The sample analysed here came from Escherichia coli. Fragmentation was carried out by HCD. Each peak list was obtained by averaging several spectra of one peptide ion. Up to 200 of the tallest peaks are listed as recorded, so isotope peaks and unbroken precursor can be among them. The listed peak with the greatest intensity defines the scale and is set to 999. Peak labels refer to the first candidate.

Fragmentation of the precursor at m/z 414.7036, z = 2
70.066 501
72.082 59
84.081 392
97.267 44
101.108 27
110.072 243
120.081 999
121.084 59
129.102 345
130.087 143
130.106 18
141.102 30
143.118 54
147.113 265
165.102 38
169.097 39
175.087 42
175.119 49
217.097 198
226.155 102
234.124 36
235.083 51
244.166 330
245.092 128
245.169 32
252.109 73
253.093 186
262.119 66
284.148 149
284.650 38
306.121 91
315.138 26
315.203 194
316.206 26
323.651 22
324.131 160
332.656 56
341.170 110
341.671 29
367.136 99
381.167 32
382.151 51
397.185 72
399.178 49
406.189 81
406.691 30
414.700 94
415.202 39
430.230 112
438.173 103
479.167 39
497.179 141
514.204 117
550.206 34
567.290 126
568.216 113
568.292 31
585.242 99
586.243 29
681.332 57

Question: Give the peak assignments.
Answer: imm P at 70.066 | imm K-17 at 84.081 | imm K at 101.108 | imm H at 110.072 | imm F at 120.081 | imm F 13C at 121.084 | y1-18 at 129.102 | y1-17 at 130.087 | y1-18 13C at 130.106 | int. AP-28 at 141.102 | y1 at 147.113 | int. AP at 169.097 | y2-18 at 226.155 | a2 at 234.124 | y2 at 244.166 | b2-17 at 245.092 | y2 13C at 245.169 | int. NH at 252.109 | int. HD at 253.093 | b2 at 262.119 | y5(2+) at 284.148 | y5(2+) 13C at 284.650 | y3 at 315.203 | y3 13C at 316.206 | int. HDA at 324.131 | y6(2+) at 341.170 | y6(2+) 13C at 341.671 | int. NHD at 367.136 | b3-18 at 381.167 | b3-17 at 382.151 | b3 at 399.178 | precursor-17(2+) at 406.189 | precursor-17(2+) 13C at 406.691 | precursor(2+) at 414.700 | precursor(2+) 13C at 415.202 | y4 at 430.230 | int. NHDA at 438.173 | b4-17 at 497.179 | b4 at 514.204 | y5 at 567.290 | b5-17 at 568.216 | y5 13C at 568.292 | b5 at 585.242 | b5 13C at 586.243 | y6 at 681.332

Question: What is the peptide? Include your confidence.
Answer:
- FNHDAPK: 0.99

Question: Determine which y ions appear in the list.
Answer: y1, y2, y3, y4, y5 and y6.

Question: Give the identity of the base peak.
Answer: m/z 120.081, ion imm F, the immonium ion of phenylalanine.